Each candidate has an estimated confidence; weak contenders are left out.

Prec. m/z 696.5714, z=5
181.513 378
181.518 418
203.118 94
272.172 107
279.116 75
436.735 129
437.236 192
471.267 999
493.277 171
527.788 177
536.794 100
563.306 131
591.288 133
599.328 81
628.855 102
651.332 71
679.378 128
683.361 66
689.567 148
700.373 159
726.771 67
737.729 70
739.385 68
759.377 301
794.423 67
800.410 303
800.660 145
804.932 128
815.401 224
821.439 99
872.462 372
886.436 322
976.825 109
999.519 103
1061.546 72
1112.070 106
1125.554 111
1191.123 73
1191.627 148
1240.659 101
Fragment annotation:
| m/z | ion |
|---|---|
| 471.267 | y(4) |
| 872.462 | b(8) |
| 886.436 | y(8) |
| 759.377 | b(7) |
| 815.401 | y(7) |
| 527.788 | b(10)-H2O++ |
| 493.277 | b(9)++ |
| 700.373 | y(6) |
| 1191.627 | b(24)++ iso1 |
| 591.288 | b(5) |
| 563.306 | b(11)-H2O++ |
| 436.735 | b(8)++ |
| 679.378 | b(13)++ |
| 1112.070 | y(22)++ |
| 999.519 | y(9) |
| 628.855 | b(12)++ |
| 1240.659 | b(25)++ |
| 536.794 | b(10)++ |
| 599.328 | y(5) |
| 1191.123 | b(24)++ |
| 1061.546 | y(21)++ |
| 794.423 | b(24)+++ |
Best match: GRYVDPALISALTSTAATAAHELAVLADTQPQAR
How sure: 90%
Molecular formula: C151H248N44O50
Monoisotopic mass: 3477.8216 Da
Precursor mass error: -0.3 ppm
Intensity explained: 61%
Bonds covered: 14 of 33
Source protein: Uncharacterized protein (CHLRE_08g367250v5, A0A2K3DGY1)
Neutral mass: 3477.821 Da

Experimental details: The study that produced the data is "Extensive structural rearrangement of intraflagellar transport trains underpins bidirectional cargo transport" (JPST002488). This sample is of Chlamydomonas reinhardtii origin. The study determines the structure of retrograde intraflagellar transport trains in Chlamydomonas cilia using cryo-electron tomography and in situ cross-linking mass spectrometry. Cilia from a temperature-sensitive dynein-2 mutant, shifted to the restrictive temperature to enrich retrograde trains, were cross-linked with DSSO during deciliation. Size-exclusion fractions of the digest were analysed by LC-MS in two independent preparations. Recorded for this sample: strain: CC-4422 (dhc1b-3, mt+); genotype: dhc1b-3 temperature-sensitive dynein-2 heavy chain mutant; material: cilia; treatment: 34 °C for 10 hours, in situ DSSO cross-linking; medium: Tris-acetate-phosphate (TAP); extract: DSSO cross-linked peptides, size exclusion chromatography fraction; fraction: SEC B2. The proteins underwent trypsin digestion. What were the spectra measured on? Orbitrap Eclipse.